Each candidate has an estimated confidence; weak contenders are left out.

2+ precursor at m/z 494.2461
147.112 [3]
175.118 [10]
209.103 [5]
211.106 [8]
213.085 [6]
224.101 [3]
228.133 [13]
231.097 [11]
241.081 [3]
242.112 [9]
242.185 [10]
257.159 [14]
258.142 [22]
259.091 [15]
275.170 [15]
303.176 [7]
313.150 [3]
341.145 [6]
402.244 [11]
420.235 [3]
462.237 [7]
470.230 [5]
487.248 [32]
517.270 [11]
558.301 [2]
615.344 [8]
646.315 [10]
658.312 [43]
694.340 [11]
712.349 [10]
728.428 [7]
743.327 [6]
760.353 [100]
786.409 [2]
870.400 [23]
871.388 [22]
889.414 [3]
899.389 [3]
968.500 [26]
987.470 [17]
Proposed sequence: VQNEDVQR (very strong, 99%)
Modified residues: none; Elemental formula: C39H66N14O16; Calculated monoisotopic mass: 986.4781 Da; Mass error: -0.5 ppm; Intensity explained: 42%; Bond coverage: 6 of 7; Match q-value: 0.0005; Taxon: Homo sapiens
Peaks accounted for: y6 at 760.353; y7-18 at 870.400; y7-17 at 871.388; b2 at 228.133; y3 at 402.244; y4 at 517.270; y5 at 646.315; y1 at 175.118; b2-17 at 211.106; y2 at 303.176; y6-17 at 743.327

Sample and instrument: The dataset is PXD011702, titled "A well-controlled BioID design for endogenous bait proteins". The sample comes from Homo sapiens. Experimental condition: strain: HCT116; material: cells; treatment: doxorubicin and biotin; dose: doxorubicin 1 µM; biotin 50 µM; time: 24 h; medium: McCoy's 5A with dialyzed FBS; extract: streptavidin enrichment of biotinylated proteins. Protease used: trypsin. Instrument = Q Exactive. Processing: isotope clusters collapsed and converted to charge 1; other peaks left as measured.